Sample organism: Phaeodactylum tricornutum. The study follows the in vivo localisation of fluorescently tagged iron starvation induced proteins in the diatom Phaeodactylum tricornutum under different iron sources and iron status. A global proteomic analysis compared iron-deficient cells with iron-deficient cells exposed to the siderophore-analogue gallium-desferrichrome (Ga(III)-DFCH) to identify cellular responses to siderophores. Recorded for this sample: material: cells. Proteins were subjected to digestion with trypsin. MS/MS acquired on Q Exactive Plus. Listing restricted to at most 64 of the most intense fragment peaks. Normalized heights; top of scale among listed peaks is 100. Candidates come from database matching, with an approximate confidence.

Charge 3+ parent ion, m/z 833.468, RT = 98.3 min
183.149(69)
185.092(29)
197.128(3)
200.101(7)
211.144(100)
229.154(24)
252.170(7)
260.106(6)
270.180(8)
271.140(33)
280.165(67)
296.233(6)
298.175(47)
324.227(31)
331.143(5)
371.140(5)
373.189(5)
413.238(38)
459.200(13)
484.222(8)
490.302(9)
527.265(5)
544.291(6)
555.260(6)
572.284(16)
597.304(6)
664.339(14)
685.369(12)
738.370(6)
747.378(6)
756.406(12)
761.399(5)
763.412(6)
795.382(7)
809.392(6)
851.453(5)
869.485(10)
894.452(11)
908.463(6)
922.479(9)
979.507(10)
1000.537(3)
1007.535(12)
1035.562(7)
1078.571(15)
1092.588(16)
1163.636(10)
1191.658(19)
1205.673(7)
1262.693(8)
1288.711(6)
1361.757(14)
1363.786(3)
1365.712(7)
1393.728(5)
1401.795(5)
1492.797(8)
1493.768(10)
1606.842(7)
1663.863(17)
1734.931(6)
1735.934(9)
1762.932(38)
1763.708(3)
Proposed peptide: AAQMGILALMVHEQLGVPIIPSLP
Probability correct: 0.99
Monoisotopic mass: 2497.3801 Da
Share of listed intensity explained: 52%
Bond coverage: 14 of 23
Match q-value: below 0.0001
Protein: Uncharacterized protein (PTTT1_LOCUS15334, A0A8J9T9Z0)
Protein's organism: Phaeodactylum tricornutum
Observed mass: 2497.382 Da
Ion assignments: y2 = 229.15 | y4 = 413.24 | b3 = 271.14 | b5 = 459.20 | b6 = 572.28 | b7 = 685.37 | b8 = 756.41 | b9 = 869.49 | b10 = 1000.54 | b13 = 1365.71 | b14 = 1493.77 | b14++ = 747.38 | b15 = 1606.84 | b16 = 1663.86 | b17 = 1762.93 | y2-H2O = 211.14 | y3-H2O = 298.18 | y23-NH3++ = 1205.67 | b6-NH3 = 555.26 | b14-H2O++ = 738.37 | a6 = 544.29 | a17 = 1734.93 | LGV internal = 270.18 | PII internal = 324.23 | AQM internal = 331.14 | a17 13C = 1735.93